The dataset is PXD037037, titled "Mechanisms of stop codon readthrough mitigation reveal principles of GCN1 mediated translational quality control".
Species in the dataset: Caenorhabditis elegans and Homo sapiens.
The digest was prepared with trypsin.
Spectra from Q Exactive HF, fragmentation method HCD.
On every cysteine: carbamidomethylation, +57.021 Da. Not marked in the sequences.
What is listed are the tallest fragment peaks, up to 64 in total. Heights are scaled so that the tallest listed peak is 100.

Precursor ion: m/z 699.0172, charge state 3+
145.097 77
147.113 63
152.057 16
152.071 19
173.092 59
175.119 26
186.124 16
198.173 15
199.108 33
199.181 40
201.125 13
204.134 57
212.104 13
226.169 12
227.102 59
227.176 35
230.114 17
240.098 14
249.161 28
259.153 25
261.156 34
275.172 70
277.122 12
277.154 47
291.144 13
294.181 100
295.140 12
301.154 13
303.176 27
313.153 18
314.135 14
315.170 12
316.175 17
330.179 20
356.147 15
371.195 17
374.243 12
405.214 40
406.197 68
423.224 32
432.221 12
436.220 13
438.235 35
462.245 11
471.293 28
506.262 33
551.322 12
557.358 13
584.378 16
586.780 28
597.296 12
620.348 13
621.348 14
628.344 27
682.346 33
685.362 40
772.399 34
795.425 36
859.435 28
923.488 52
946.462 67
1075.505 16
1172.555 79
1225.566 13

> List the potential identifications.
- TPKPEELQPESSSGPVEQR	99%

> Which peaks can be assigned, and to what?
175.119 y(1), 303.176 y(2), 432.221 y(3), 628.344 y(5), 685.362 y(6), 772.399 y(7), 859.435 y(8), 946.462 y(9), 1075.505 y(10), 1172.555 y(11), 586.780 y(11)(2+), 199.108 b(2), 277.154 b(5)(2+), 682.346 b(6), 795.425 b(7), 923.488 b(8), 462.245 b(8)(2+), 314.135 internal-PES, 356.147 internal-PEE, 371.195 internal-ELQ